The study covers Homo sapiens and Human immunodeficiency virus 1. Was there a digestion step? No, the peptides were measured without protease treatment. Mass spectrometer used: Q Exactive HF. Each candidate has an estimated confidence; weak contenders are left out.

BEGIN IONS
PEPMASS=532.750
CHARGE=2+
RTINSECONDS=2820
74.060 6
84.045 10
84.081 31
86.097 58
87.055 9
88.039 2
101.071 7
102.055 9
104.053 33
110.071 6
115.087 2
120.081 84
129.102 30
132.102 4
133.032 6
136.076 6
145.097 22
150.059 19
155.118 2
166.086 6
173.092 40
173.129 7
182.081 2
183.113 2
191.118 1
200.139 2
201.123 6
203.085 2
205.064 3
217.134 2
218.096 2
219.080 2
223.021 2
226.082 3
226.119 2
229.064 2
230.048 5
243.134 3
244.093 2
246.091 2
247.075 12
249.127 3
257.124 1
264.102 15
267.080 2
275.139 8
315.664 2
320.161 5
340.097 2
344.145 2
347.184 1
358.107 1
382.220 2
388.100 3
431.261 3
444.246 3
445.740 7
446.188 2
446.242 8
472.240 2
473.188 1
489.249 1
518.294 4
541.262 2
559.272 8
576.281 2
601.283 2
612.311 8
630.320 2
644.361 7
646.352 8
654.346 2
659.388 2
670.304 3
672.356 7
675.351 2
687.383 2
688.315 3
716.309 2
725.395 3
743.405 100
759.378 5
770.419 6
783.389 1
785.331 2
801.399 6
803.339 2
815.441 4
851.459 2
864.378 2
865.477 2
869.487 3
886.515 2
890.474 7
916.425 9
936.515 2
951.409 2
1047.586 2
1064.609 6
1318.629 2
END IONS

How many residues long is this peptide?
Peptide length = 9 residues.

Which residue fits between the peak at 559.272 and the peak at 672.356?
The two peaks differ by 113.084; this matches leucine or isoleucine (L/I), residue mass 113.084.

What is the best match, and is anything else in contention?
{"LSKDDIENM": "almost certain"}

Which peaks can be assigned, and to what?
imm. L/I 86.097; imm. M 104.053; imm. K-NH3 84.081; y1 150.059; y2 264.102; y2-NH3 247.075; imm. E-H2O 84.045; imm. E 102.055; imm. N 87.055; b5 559.272; a2 173.129; b6 672.356; a6 644.361; b2 201.123; b7 801.399; b4 444.246; b5-H2O 541.262; DDI internal 344.145; b2-H2O 183.113; KDDI internal 472.240; y2-H2O 246.091; imm. D 88.039; SKDD internal 446.188; y7 864.378; b6-H2O 654.346; y8 951.409; DDIE internal 473.188; b7-H2O 783.389